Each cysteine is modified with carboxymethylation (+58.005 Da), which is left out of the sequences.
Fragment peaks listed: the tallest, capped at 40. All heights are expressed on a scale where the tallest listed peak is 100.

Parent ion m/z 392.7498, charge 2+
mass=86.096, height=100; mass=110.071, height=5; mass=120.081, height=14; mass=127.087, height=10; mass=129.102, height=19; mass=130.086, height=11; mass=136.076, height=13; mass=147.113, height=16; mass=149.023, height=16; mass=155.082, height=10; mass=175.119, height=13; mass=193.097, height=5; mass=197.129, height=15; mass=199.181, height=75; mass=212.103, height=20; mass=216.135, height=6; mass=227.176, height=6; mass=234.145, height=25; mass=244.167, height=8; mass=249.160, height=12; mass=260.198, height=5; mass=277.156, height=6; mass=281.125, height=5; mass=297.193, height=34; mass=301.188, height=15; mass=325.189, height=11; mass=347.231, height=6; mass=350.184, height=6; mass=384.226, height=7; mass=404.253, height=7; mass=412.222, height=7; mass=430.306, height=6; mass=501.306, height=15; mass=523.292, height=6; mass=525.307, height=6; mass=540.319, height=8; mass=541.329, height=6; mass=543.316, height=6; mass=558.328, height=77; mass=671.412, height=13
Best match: LIGPGLSK (99%)
Molecular formula: C36H65N9O10; Monoisotopic mass: 783.4854 Da; Share of listed intensity explained: 67%; Bond coverage: 7 of 7; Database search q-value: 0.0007; Protein match: DUF3456 domain-containing protein (A0A8D0NJR2); Precursor neutral mass: 783.485 Da
Identified fragments:
  86.10 imm L/I
  127.09 int(GP-CO)
  129.10 y1-H2O+
  130.09 y1-NH3+
  147.11 y1+
  155.08 int(GP)
  199.18 a2+
  212.10 int(GPG)
  216.14 y2-H2O+
  227.18 b2+
  234.15 y2+
  325.19 int(IGPG)
  347.23 y3+
  404.25 y4+
  501.31 y5+
  540.32 y6-H2O+
  558.33 y6+
  671.41 y7+

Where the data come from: Sample from Sus scrofa. Sample details: material: vocal fold; treatment: decellularized. The digest was prepared with trypsin. The experiment used Orbitrap Fusion as its mass spectrometer.